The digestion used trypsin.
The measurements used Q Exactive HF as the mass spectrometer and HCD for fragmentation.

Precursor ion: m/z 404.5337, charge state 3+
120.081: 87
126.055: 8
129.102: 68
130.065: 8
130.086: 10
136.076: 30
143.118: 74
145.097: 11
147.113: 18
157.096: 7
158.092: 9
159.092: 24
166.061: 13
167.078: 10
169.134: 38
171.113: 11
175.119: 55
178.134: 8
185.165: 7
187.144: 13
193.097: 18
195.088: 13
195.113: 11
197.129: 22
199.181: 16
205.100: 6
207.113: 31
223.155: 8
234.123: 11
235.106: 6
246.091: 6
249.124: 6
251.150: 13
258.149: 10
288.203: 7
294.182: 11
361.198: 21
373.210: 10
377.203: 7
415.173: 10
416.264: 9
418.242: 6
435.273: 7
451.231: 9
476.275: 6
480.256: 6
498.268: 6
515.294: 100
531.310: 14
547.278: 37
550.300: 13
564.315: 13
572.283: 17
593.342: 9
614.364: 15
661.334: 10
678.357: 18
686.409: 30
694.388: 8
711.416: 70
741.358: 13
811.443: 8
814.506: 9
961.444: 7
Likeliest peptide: LHGYGHWWR
ID confidence: confident, 99%
Close rivals: nothing close
PTMs: none
Molecular formula: C59H74N18O11
Error: +0.7 ppm
Share of listed intensity explained: 18%
Backbone bonds with an ion: 5 of 8
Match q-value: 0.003
Specificity: one end was not made by the enzyme
Residues the ladder does not order: L1-H2, G3-Y4, G5-H6
Fragment matches:
immonium Y: 136.076
y1-NH3: 158.092
immonium W: 159.092
y1: 175.119
a2: 223.155
b2: 251.150
y2: 361.198
y3: 547.278
y5: 741.358
y7: 961.444